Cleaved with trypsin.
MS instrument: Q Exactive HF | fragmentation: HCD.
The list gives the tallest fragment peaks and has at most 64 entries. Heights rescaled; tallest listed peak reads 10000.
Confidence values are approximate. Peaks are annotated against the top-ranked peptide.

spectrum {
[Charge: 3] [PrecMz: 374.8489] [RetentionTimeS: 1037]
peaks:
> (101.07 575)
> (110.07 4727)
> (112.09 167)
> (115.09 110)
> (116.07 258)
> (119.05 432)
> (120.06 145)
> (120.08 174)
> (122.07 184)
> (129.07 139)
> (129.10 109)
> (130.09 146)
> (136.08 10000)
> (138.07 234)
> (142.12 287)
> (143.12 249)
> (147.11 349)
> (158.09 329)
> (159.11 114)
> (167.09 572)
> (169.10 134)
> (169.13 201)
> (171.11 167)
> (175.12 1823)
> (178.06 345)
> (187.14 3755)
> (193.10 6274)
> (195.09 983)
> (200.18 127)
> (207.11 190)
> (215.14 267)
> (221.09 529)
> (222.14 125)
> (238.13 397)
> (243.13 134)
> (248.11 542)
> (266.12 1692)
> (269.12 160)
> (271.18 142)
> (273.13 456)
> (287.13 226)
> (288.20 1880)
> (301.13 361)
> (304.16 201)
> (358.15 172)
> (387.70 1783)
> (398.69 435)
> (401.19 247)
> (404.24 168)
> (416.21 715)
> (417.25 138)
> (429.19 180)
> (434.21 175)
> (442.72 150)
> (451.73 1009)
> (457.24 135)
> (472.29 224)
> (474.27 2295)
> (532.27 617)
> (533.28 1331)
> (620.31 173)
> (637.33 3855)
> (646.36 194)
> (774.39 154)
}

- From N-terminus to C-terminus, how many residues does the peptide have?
  10 amino acid residues.

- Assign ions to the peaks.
  y1 +R	175.12
y2 +E	304.16
y3 +L	417.25
y4 +G	474.27
y5 +Y	637.33
y6 +H	774.39
y6^2	387.70
y7^2 +G	416.21
y8^2 +A	451.73
b2 +GY	221.09
y1-NH3	158.09
y2-NH3	287.13
y4-NH3	457.24
y5-NH3	620.31
y8-H2O^2	442.72
b8-H2O^2	401.19
a2	193.10
int. AG-CO	101.07
int. AG	129.07
int. GL-CO	143.12
int. GH-CO	167.09
int. GL	171.11
int. GH	195.09
int. LE-CO	215.14
int. LE	243.13
int. AGH	266.12
int. HY-CO	273.13
int. HY	301.13
int. GHY	358.15
int. YAGH	429.19
H immonium	110.07
R-NH3 immonium	112.09
Y immonium	136.08

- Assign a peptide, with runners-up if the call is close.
  GYAGHYGLER (99%)